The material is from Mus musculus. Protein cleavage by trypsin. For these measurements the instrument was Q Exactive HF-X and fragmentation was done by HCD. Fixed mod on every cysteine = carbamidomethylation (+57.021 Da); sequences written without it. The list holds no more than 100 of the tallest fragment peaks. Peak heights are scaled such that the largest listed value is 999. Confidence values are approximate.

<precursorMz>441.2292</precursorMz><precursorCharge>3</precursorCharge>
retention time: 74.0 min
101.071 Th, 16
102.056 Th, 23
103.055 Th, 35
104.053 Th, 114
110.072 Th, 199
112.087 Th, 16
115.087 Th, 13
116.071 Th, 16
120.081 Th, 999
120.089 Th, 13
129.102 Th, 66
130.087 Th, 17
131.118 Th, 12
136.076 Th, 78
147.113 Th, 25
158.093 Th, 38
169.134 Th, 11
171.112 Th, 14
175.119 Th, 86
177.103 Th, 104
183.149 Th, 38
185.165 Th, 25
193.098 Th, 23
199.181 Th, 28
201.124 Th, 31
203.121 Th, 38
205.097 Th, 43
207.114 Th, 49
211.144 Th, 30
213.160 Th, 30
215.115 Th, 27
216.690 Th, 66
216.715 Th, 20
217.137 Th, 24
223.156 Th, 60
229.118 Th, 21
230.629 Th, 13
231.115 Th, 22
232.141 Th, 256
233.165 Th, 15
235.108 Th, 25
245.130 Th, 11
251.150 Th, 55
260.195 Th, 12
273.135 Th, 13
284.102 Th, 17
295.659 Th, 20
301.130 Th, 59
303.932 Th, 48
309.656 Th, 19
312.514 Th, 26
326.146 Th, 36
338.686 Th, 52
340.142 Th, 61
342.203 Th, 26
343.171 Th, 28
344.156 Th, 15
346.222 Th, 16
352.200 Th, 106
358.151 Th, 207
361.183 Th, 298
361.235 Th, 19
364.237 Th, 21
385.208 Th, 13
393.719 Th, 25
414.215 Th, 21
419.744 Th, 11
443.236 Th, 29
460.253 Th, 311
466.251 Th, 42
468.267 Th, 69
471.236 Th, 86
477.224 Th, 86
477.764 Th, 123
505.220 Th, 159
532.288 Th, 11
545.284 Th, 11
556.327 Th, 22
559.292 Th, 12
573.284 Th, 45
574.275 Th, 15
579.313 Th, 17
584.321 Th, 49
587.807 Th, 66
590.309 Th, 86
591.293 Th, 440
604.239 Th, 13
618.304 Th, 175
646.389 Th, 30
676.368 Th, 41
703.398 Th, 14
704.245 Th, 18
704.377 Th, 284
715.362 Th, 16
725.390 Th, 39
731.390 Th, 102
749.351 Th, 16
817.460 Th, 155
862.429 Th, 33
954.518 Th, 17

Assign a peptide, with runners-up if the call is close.
FGYHIIMVEGR
Posterior probability: 99%

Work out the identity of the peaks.
175.12 [y1], 232.14 [y2], 361.18 [y3], 460.25 [y4], 230.63 [y4^2], 591.29 [y5], 704.38 [y6], 817.46 [y7], 954.52 [y8], 477.76 [y8^2], 559.29 [y9^2], 587.81 [y10^2], 205.10 [b2], 505.22 [b4], 618.30 [b5], 309.66 [b5^2], 731.39 [b6], 862.43 [b7], 158.09 [y1-17], 215.12 [y2-17], 343.17 [y3-18], 344.16 [y3-17], 573.28 [y5-18], 177.10 [a2], 477.22 [a4], 590.31 [a5], 703.40 [a6], 201.12 [internal VE-28], 203.12 [internal MV-28], 217.14 [internal IM-28], 223.16 [internal HI-28], 229.12 [internal VE], 231.12 [internal MV], 245.13 [internal IM], 251.15 [internal HI], 273.14 [internal YH-28], 301.13 [internal YH], 358.15 [internal GYH], 364.24 [internal HII], 414.22 [internal YHI], 471.24 [internal GYHI], 102.06 [immonium E], 104.05 [immonium M], 110.07 [immonium H], 112.09 [immonium R-17], 120.08 [immonium F], 136.08 [immonium Y]

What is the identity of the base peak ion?
m/z 120.081 is due to immonium F, that is, the immonium ion of phenylalanine.